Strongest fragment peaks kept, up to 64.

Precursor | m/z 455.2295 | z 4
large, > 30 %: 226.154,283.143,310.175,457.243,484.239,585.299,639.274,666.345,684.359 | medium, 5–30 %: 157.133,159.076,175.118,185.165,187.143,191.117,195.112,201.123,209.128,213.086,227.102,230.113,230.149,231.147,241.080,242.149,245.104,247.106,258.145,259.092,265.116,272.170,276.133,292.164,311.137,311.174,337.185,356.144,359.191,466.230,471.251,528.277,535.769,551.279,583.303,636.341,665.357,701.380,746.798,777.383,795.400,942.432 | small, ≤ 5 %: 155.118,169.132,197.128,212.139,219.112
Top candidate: KPEEVTKEEYGAFYK
Chance of being right: 99%
PTMs: none | Formula: C84H124N18O27 | Calculated monoisotopic mass: 1816.8883 Da | Explained intensity: 70% | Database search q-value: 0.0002
Annotated peaks: 310.18 y2 | 457.24 y3 | 528.28 y4 | 585.30 y5 | 226.15 b2 | 484.24 b4 | 583.30 b5 | 684.36 b6 | 471.25 b8 2+ | 535.77 b9 2+ | 292.16 y2-H2O | 209.13 b2-NH3 | 337.19 b3-H2O | 466.23 b4-H2O | 666.35 b6-H2O | 191.12 int(AF-CO) | 201.12 int(VT) | 212.14 int(TK-H2O) | 219.11 int(AF) | 227.10 int(PE) | 230.15 int(TK) | 241.08 int(EE-H2O) | 258.15 int(KE) | 259.09 int(EE) | 276.13 int(GAF) | 283.14 int(FY-CO) | 311.14 int(FY) | 356.14 int(PEE) | 359.19 int(TKE)

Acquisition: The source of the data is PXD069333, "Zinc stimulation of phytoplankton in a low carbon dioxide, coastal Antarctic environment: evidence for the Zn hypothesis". Sample details: organism: marine phytoplankton community (marine metagenome); material: seawater particulate biomass on GFF filter; setting: coastal Antarctic surface ocean, shipboard incubation. Enzyme: trypsin. The mass spectrometer was Orbitrap Fusion.